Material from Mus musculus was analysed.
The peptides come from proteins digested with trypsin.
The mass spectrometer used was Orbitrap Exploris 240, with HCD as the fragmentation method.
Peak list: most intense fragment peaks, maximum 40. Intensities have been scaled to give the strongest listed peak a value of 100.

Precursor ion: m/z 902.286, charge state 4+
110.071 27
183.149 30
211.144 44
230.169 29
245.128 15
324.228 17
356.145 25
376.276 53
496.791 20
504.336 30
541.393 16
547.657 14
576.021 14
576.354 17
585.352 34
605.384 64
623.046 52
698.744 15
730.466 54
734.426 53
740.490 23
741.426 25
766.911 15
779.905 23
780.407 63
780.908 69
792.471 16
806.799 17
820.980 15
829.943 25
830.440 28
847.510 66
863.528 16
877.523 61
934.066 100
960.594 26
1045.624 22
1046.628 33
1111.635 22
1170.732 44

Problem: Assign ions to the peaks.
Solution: imm H = 110.071, int(LP-CO) = 183.149, int(LP) = 211.144, whole tag = 230.169, int(LLP) = 324.228, int(PEE) = 356.145, y1 = 376.276, b7++ = 496.791, y2 = 504.336, b3 = 541.393, b11+++ = 547.657, b12+++ = 585.352, y3 = 605.384, b13+++ = 623.046, y4 = 734.426, b5 = 740.490, b16+++ = 741.426, b10++ = 792.471, b11++ = 820.980, y5 = 847.510, b12++ = 877.523, b13++ = 934.066, y6 = 960.594, b16++ = 1111.635, y8 = 1170.732

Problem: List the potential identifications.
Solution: (tmt)-VLVAQHDAYK(tmt)GLLPEELTPLILETQK(tmt) (confident, 99%)

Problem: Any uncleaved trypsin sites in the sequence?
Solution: Cleavage was missed after K10, for a total of 1.

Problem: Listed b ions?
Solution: b3, b5, b7, b10, b11, b12, b13 and b16.

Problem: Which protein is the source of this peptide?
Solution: Electron transfer flavoprotein subunit alpha, mitochondrial (Etfa, Q99LC5), residues 76 to 101.